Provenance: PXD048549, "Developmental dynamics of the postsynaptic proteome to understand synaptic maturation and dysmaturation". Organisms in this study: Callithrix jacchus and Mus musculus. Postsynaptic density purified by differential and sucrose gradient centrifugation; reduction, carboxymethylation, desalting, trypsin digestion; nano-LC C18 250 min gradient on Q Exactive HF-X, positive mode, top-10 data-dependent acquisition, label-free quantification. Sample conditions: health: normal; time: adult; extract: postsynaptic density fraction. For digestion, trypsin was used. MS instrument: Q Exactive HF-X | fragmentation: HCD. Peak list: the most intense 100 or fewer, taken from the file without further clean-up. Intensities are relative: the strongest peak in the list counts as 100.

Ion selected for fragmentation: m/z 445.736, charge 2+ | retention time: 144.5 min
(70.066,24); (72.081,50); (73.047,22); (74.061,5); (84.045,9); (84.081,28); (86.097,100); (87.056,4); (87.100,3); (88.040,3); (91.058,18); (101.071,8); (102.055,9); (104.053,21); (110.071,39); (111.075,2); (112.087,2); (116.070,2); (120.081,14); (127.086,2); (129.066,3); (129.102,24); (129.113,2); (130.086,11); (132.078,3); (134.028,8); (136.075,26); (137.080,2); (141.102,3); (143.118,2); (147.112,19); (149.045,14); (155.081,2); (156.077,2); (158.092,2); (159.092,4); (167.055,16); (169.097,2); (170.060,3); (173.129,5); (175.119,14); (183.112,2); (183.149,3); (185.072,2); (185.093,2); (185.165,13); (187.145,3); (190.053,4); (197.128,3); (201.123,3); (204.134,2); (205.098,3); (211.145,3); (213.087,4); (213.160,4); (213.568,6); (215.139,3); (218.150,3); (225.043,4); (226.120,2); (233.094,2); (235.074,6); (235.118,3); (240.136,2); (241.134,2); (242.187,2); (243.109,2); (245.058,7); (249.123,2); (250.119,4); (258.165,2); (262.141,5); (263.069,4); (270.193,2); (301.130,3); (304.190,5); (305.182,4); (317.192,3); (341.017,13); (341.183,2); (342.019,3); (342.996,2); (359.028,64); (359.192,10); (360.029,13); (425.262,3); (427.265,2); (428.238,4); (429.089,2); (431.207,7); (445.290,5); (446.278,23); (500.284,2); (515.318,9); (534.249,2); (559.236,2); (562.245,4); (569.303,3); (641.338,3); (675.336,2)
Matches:
* C(+58.01)TLPLTGK | 0.90
Modifications: carboxymethylation on C1 | Formula: C38H67N9O13S | Calculated monoisotopic mass: 889.4579 Da | Explained intensity: 31% | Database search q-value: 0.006 | Stretches of unproven order: C1-T2, P4-L5
Matched peaks: immonium P 70.066; immonium T 74.061; immonium K-NH3 84.081; immonium L/I 86.097; immonium L/I iso1 87.100; y(1)-H2O 129.102; y(1)-NH3 130.086; a(1) 134.028; y(1) 147.112; y(4)-NH3++ 201.123; y(2) 204.134; a(2) 235.074; b(2)-H2O 245.058; y(5)++ 258.165; b(2) 263.069; y(3) 305.182; y(5) 515.318